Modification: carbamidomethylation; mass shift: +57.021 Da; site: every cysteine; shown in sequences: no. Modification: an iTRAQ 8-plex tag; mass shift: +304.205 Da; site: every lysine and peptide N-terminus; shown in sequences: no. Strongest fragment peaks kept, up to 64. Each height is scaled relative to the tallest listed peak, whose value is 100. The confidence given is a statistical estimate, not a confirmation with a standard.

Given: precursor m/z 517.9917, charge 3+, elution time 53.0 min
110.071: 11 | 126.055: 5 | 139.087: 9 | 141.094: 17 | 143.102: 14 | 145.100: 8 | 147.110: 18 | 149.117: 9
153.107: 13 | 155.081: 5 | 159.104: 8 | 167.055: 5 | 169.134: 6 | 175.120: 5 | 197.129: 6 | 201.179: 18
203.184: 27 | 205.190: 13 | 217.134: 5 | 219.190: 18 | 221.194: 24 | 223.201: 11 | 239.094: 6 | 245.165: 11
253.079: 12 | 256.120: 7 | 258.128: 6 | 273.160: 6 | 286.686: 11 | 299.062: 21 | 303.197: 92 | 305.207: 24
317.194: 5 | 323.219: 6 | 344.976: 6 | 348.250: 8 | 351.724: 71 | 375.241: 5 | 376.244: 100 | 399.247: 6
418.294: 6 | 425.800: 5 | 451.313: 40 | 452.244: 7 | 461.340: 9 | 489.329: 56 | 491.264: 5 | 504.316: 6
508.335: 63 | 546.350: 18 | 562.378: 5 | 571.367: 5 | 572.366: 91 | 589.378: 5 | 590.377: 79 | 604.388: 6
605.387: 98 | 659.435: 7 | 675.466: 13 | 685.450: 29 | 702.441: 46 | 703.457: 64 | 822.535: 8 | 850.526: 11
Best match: AITLFPPGK
Probability correct: 99%
Chemical formula: C60[13C]14H122N16[15N]2O17
Explained intensity: 66%
Bonds covered: 8 of 8
Observed mass: 1550.953 Da
Order taken from the database: none
Fragment ions: 155.081 is internal PG, 303.197 is y3 2+, 348.250 is a1, 351.724 is y4 2+, 376.244 is b1, 451.313 is y1, 489.329 is b2, 508.335 is y2, 562.378 is a3, 572.366 is b3-H2O, 590.377 is b3, 605.387 is y3, 675.466 is a4, 685.450 is b4-H2O, 702.441 is y4, 703.457 is b4, 822.535 is a5, 850.526 is b5

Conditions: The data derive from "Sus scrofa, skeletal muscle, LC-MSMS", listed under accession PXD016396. This one is from Sus scrofa domesticus. Peptides were produced with trypsin as the protease. How were the spectra acquired? On Orbitrap Fusion, using HCD.